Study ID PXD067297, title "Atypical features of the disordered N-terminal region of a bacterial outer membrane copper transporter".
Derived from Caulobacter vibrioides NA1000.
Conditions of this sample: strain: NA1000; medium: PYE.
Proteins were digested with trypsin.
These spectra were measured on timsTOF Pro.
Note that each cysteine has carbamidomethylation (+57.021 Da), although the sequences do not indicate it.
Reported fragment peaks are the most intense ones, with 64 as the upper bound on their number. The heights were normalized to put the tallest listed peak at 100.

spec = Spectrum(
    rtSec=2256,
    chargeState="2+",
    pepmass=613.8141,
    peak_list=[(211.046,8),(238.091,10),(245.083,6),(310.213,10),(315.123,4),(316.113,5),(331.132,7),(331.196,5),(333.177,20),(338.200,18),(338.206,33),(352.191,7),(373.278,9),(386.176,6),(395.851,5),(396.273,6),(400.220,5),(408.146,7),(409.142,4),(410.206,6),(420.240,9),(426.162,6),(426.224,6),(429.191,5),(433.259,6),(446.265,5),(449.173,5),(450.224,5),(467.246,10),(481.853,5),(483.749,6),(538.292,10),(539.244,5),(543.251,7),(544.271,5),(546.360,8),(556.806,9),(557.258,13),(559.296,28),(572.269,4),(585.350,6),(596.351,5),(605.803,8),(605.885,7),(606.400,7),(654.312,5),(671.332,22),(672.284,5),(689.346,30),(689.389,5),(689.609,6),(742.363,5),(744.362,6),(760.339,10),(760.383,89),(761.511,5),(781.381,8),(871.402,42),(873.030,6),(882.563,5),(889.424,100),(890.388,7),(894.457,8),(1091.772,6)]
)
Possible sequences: {"(-17.03)-QLIEAENIDAK": 0.99}
Modified residues: cyclisation to pyroglutamate on the N-terminus
Calculated mass: 1225.6190 Da
Explained intensity: 54%
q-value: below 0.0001
Protein: DNA 3'-5' helicase (uvrD, A0A0H3C7U0)
Position in protein: 159-169
Precursor neutral mass: 1225.614 Da
Interpreted peaks:
- 310.21: a3
- 333.18: y3
- 338.21: b3
- 446.27: y4
- 450.22: b4-NH3
- 467.25: b4
- 538.29: b5
- 671.33: y6-H2O
- 689.35: y6
- 742.36: y7-H2O
- 760.38: y7
- 781.38: b7
- 871.40: y8-H2O
- 889.42: y8
- 894.46: b8